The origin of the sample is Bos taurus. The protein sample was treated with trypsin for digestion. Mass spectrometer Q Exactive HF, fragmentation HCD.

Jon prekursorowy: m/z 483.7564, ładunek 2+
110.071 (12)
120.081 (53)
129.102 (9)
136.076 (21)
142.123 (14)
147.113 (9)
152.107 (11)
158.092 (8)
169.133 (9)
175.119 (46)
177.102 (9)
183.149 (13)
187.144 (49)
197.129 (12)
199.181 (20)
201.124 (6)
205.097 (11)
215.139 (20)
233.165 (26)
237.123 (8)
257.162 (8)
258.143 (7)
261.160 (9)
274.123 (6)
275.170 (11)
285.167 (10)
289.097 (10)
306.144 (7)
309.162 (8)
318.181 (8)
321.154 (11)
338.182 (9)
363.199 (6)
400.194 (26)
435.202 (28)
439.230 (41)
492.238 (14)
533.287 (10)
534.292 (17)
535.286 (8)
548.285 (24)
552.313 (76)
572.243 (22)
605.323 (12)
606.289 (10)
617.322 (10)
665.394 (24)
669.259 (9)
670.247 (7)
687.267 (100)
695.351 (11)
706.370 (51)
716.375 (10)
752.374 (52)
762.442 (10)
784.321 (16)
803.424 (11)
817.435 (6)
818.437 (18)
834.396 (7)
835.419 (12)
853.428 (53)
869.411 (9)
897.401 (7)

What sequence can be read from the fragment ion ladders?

With a charge of 2+, the precursor at m/z 483.7564 amounts to 965.498 Da as a neutral molecule.

From the C-terminus, the y series, with water plus one proton (19.018) as its origin:
y1 147.113: +128.095 = K
y2 275.170: +128.057 = Q
y3 435.202: +160.032 = C(+57.02)
y4 548.285: +113.083 = L/I
y5 695.351: +147.066 = F
y6 752.374: +57.023 = G
y7 853.428: +101.054 = T
Spacing between the final y ion and MH+: 113.08 = L/I

The matched peptide reads LTGFLC(+57.02)QK and has a calculated mass of 965.500 Da. The masses do not tell L from I, so that choice is not read from the ladders.

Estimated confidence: 99%
Matched peaks:
y1: 147.113
y2: 275.170
y3: 435.202
y4: 548.285
y5: 695.351
y6: 752.374
y7: 853.428
b2: 215.139
y1-H2O: 129.102
y2-H2O: 257.162
y2-NH3: 258.143
y7-H2O: 835.419
b2-H2O: 197.129
a2: 187.144
TGF internal: 306.144
GFL internal: 318.181
immonium F: 120.081
Likely also present: IFTIESTR (2+, m/z 483.77): y1 175.119, b2 261.160, y3 363.199, y4 492.238, y5 605.323, y6 706.370